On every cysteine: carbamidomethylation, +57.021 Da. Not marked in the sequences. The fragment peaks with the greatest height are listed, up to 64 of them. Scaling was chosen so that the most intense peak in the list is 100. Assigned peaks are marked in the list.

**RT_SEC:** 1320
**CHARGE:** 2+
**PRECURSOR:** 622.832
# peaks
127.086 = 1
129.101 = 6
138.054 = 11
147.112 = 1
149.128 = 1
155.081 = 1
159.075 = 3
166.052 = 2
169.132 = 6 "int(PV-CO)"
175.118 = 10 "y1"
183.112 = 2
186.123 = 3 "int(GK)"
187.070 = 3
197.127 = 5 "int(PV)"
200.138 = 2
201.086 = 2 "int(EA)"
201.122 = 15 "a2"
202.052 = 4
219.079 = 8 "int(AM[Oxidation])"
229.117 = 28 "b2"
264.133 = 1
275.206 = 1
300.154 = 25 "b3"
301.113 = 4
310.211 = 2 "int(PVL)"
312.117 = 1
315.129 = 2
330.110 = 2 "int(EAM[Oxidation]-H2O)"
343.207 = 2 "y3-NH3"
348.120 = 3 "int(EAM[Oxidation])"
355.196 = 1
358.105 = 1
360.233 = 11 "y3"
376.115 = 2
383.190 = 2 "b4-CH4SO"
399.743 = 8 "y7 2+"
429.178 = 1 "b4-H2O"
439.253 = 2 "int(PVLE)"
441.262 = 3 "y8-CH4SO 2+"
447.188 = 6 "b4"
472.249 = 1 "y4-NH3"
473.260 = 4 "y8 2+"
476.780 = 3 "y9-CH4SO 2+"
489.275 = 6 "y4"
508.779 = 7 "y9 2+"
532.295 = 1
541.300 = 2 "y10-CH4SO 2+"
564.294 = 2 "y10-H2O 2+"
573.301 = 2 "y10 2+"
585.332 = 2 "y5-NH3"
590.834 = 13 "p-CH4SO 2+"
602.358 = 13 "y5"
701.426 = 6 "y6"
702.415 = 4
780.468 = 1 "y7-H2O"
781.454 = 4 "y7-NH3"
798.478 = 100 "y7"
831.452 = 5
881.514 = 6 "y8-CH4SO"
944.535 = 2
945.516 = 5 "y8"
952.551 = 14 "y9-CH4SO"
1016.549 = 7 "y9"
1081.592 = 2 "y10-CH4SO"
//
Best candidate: VEAM[Oxidation]PVLEGKR
Confidence in the match: 0.99
Formula: C53H93N15O17S
Cleavages seen: 9 of 10
From protein: Translation initiation factor IF-3 (Fjoh_0025, A5FP02)
Taxon: Flavobacterium johnsoniae
Observed mass: 1243.649 Da
Stretches of unproven order: G9-K10
Looks chimeric with: DANLEAENIKK (2+), giving 147.112 -> y1, 187.070 -> b2, 275.206 -> y2, 301.113 -> b3, 702.415 -> y6, 831.452 -> y7, 944.535 -> y8

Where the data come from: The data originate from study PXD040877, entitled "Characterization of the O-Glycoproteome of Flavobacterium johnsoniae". Species: Flavobacterium johnsoniae UW101. Experimental condition: strain: UW101; material: soluble fraction; extract: SDS-PAGE gel bands, trypsin digest. Protease used: trypsin. The experiment used Orbitrap Fusion Lumos as its mass spectrometer.